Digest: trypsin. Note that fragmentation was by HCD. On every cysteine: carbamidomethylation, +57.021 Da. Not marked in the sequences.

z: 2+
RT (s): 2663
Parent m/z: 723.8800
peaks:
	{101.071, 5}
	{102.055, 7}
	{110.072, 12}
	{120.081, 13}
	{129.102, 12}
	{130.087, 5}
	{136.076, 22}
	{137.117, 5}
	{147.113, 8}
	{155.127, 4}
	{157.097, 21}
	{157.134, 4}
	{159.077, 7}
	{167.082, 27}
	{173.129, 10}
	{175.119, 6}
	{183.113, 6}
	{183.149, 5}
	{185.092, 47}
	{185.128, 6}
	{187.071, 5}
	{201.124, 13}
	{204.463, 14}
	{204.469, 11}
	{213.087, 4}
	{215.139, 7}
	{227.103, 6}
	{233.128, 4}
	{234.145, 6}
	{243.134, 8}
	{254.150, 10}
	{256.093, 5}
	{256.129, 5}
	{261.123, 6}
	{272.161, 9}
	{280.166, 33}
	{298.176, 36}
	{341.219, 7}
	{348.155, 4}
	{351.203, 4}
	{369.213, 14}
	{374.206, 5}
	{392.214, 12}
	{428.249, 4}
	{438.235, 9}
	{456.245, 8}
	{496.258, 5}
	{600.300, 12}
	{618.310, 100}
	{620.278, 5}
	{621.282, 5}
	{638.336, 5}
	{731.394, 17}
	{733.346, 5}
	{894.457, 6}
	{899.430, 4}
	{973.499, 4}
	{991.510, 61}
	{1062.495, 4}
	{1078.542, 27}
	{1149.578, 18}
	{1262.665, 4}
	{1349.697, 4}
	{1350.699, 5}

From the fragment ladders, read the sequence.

The neutral mass of the precursor (m/z 723.8800, 2+) is 1445.745 Da.

y-ion series, C-terminus onward, starting at 19.018 (water plus a proton):
y1 147.113: +128.095 = K
y2 234.145: +87.032 = S
y4 392.214: +158.069 = a gap that fits A + S, or G + T (order open)
y6 618.310: +226.096 = a gap that fits E + P (order open)
y7 731.394: +113.084 = L/I
y8 894.457: +163.063 = Y
y9 991.510: +97.053 = P
y10 1078.542: +87.032 = S
y11 1149.578: +71.036 = A
y12 1262.665: +113.087 = L/I
y13 1349.697: +87.032 = S
From the final y ion to the whole peptide (MH+): 97.06 = P

Series: b; read from: N-terminus; start: a proton (1.007):
b2 185.092: +184.085 = a gap that fits P + S (order open)
b3 298.176: +113.084 = L/I
b4 369.213: +71.037 = A
b5 456.245: +87.032 = S

What the steps support is PSLASPYL[226.096 Da][158.069 Da]SK; they leave the rest open. Read L as L or I.

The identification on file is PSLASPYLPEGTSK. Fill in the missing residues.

- PE: calculated 226.095, observed 226.096
- GT: calculated 158.069, observed 158.069
Peptide mass: 1445.740 Da (calculated).

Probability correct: 99%
Matched peaks: y1+ = 147.113; y2+ = 234.145; y4+ = 392.214; y6+ = 618.310; y7+ = 731.394; y8+ = 894.457; y9+ = 991.510; y9++ = 496.258; y10+ = 1078.542; y11+ = 1149.578; y12+ = 1262.665; y13+ = 1349.697; b2+ = 185.092; b3+ = 298.176; b4+ = 369.213; b5+ = 456.245; y1-H2O+ = 129.102; y1-NH3+ = 130.087; y4-H2O+ = 374.206; y6-H2O+ = 600.300; y9-H2O+ = 973.499; b2-H2O+ = 167.082; b3-H2O+ = 280.166; b4-H2O+ = 351.203; b5-H2O+ = 438.235; a2+ = 157.097; a4+ = 341.219; a5+ = 428.249; internal-LA-CO = 157.134; internal-AS = 159.077; internal-SL-CO = 173.129; internal-SL-H2O = 183.113; internal-LA = 185.128; internal-EG = 187.071; internal-SL = 201.124; internal-PE = 227.103; internal-PY-CO = 233.128; internal-SLA-H2O = 254.150; internal-ASP = 256.129; internal-PY = 261.123; internal-SLA = 272.161; internal-SPY = 348.155; imm. E = 102.055; imm. Y = 136.076; y13+ isotope = 1350.699